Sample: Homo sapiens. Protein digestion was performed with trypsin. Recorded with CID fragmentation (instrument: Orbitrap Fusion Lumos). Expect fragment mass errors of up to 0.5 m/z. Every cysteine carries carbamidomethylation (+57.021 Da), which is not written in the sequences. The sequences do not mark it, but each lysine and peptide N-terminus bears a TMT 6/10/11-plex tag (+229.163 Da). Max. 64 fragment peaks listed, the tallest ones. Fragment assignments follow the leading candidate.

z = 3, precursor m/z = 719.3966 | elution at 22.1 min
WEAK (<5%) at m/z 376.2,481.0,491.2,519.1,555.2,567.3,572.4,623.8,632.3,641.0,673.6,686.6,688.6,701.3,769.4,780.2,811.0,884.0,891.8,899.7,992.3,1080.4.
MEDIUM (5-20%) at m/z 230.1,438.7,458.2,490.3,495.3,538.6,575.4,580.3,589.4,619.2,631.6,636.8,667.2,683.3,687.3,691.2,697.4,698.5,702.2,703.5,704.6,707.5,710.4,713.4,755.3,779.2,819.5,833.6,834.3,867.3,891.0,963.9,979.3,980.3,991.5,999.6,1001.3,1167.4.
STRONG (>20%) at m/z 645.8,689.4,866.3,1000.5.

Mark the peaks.
376.2: y1 | 619.2: y3 | 779.2: y4 | 866.3: y5 | 979.3: y6 | 1080.4: y7 | 1167.4: y8 | 819.5: y10²⁺ | 884.0: y11²⁺ | 519.1: b2 | 438.7: b3²⁺ | 495.3: b4²⁺ | 538.6: b5²⁺ | 589.4: b6²⁺ | 645.8: b7²⁺ | 689.4: b8²⁺ | 769.4: b9²⁺ | 833.6: b10²⁺ | 891.0: b11²⁺ | 490.3: y2 or y6²⁺ | 713.4: p-H2O³⁺ | 780.2: y4 iso1 | 867.3: y5 iso1

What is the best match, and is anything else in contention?
CEKISTLSCENK (prob. 99%)

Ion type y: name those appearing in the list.
y1, y3, y4, y5, y6, y7, y8, y10 and y11.

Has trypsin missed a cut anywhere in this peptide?
1 in total, after K3.